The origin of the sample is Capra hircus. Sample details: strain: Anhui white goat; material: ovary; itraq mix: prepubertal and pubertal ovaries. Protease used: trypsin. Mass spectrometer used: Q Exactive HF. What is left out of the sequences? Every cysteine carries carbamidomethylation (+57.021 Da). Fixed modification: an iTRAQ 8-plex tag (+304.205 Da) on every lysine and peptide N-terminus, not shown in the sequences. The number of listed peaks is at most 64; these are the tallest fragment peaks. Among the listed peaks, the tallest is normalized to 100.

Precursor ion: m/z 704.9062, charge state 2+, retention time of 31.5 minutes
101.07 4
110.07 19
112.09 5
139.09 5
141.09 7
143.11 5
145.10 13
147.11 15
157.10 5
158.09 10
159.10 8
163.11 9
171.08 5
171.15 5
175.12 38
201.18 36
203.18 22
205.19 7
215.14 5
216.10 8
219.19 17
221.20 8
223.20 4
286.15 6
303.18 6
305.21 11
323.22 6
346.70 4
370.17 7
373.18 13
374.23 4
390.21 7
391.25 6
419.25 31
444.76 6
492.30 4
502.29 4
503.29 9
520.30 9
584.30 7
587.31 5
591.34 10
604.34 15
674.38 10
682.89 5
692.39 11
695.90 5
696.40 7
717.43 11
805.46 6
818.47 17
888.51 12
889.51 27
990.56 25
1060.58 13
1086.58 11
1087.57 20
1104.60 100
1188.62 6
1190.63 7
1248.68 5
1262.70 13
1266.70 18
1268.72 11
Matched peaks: 112.09 imm. R-NH3; 158.09 y1-NH3; 175.12 y1; 216.10 internal SGA; 286.15 y3-NH3; 303.18 y3; 305.21 whole tag; 373.18 y4-NH3; 390.21 y4; 391.25 a1; 419.25 b1; 492.30 a2; 502.29 b2-H2O; 503.29 y5; 520.30 b2; 587.31 y6-NH3; 591.34 b3; 604.34 y6; 674.38 b4-H2O; 692.39 b4; 695.90 p-H2O^2; 696.40 p-NH3^2; 717.43 y7; 805.46 b5; 818.47 y8; 888.51 b6-H2O; 889.51 y9; 990.56 y10
Shortlist: {"NTATLTISGAR": "99%"}
Modifications: only the fixed ones; Chemical formula: C52[13C]7H105N18[15N]O20; Precursor mass error: -0.7 ppm; Matched intensity: 43%; Backbone bonds with an ion: 9 of 10; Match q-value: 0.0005; Measured neutral mass: 1407.798 Da; Residues whose order the peaks leave open: G9-A10